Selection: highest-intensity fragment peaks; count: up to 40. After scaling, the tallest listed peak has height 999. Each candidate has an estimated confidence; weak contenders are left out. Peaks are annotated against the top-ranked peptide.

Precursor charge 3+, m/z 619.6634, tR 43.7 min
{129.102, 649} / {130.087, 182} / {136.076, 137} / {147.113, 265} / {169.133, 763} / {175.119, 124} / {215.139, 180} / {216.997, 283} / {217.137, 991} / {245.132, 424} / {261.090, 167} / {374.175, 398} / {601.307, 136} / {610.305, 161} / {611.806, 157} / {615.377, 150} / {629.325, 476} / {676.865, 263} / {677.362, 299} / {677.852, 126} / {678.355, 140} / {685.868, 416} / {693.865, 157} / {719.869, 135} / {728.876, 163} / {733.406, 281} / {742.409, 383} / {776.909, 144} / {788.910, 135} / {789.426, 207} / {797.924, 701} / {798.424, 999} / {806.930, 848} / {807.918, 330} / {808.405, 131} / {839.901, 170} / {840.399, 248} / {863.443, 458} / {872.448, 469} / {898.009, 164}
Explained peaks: 175.119 = y_1 | 615.377 = y_4 | 629.325 = y_10^2 | 685.868 = y_11^2 | 742.409 = y_12^2 | 806.930 = y_13^2 | 872.448 = y_14^2 | 245.132 = b_2 | 374.175 = b_3 | 676.865 = y_11-H2O^2 | 733.406 = y_12-H2O^2 | 797.924 = y_13-H2O^2 | 798.424 = y_13-NH3^2 | 863.443 = y_14-H2O^2 | 217.137 = a_2 | 261.090 = internal ME | 677.362 = y_11-H2O^2 iso1
Putative peptide: IMELLGQNEVDRRQR
Assignment confidence: 99%
PTMs: none; Elemental formula: C76H133N27O25S; Explained intensity: 60%; Backbone bonds with an ion: 7 of 14; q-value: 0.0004; Neutral mass: 1855.968 Da; Order not fixed by the main ion series: G6-D11, R12-Q14

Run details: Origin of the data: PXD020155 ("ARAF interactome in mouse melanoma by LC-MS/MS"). Source organism: Mus musculus. NP40 lysis; anti-ARAF immunoprecipitation with protein-A magnetic beads; on-bead trypsin/LysC digestion; C18 StageTip desalting; nanoLC on a 50 cm C18 column; Q Exactive HF-X, data-dependent top-20 HCD, label-free. Proteins were proteolysed with trypsin. The fragmentation method was HCD, and the measurements were made on Q Exactive HF-X.